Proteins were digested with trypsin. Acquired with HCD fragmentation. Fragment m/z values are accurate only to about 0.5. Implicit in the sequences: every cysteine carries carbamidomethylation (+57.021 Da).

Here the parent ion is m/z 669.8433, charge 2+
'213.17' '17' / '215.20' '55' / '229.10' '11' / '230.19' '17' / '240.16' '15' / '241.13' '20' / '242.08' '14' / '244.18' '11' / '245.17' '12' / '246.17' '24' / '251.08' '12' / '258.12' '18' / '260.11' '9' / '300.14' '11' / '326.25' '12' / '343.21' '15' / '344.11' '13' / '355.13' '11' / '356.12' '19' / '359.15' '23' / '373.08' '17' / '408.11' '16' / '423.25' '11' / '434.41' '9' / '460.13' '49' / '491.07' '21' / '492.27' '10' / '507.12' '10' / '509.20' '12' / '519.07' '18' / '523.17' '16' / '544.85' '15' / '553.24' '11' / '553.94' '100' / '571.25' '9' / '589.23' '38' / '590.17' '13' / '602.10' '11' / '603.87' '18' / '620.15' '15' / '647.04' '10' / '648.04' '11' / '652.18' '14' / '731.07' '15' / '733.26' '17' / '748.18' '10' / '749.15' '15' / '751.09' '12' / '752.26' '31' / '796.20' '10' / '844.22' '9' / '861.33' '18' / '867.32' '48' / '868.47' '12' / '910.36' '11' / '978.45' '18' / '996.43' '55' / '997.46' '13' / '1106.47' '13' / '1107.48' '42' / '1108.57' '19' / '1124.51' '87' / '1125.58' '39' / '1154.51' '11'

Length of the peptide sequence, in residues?
11 residues long.

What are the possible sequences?
TIQEDYETLVK
Confidence in the match: 99%

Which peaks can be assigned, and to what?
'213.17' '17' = n/a / '215.20' '55' = b2 / '229.10' '11' = y2-17 / '230.19' '17' = n/a / '240.16' '15' = n/a / '241.13' '20' = n/a / '242.08' '14' = n/a / '244.18' '11' = n/a / '245.17' '12' = n/a / '246.17' '24' = y2 / '251.08' '12' = n/a / '258.12' '18' = n/a / '260.11' '9' = n/a / '300.14' '11' = n/a / '326.25' '12' = n/a / '343.21' '15' = b3 / '344.11' '13' = n/a / '355.13' '11' = n/a / '356.12' '19' = n/a / '359.15' '23' = y3 / '373.08' '17' = n/a / '408.11' '16' = n/a / '423.25' '11' = n/a / '434.41' '9' = y7^2+ / '460.13' '49' = y4 / '491.07' '21' = n/a / '492.27' '10' = n/a / '507.12' '10' = n/a / '509.20' '12' = n/a / '519.07' '18' = n/a / '523.17' '16' = n/a / '544.85' '15' = n/a / '553.24' '11' = n/a / '553.94' '100' = n/a / '571.25' '9' = y5-18 / '589.23' '38' = y5 / '590.17' '13' = y5 isotope / '602.10' '11' = n/a / '603.87' '18' = n/a / '620.15' '15' = n/a / '647.04' '10' = n/a / '648.04' '11' = n/a / '652.18' '14' = n/a / '731.07' '15' = n/a / '733.26' '17' = b6-17 / '748.18' '10' = n/a / '749.15' '15' = n/a / '751.09' '12' = n/a / '752.26' '31' = y6 / '796.20' '10' = n/a / '844.22' '9' = n/a / '861.33' '18' = b7-18 / '867.32' '48' = y7 / '868.47' '12' = y7 isotope / '910.36' '11' = n/a / '978.45' '18' = n/a / '996.43' '55' = y8 / '997.46' '13' = y8 isotope / '1106.47' '13' = y9-18 / '1107.48' '42' = n/a / '1108.57' '19' = n/a / '1124.51' '87' = y9 / '1125.58' '39' = y9 isotope / '1154.51' '11' = n/a